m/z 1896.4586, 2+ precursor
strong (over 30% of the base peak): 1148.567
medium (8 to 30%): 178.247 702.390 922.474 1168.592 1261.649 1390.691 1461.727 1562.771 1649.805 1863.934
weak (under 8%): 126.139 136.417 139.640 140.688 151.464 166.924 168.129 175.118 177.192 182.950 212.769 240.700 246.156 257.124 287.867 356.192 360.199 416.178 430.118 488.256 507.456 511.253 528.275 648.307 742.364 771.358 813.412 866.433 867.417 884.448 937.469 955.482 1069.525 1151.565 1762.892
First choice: no peptide assigned
Measured neutral mass: 3790.903 Da

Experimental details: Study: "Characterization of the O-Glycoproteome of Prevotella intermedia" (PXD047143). Source organism: Prevotella intermedia ATCC 25611 = DSM 20706. Sample details: strain: ATCC 25611. For digestion, trypsin was used. Mass spectrometer used: Orbitrap Fusion Lumos.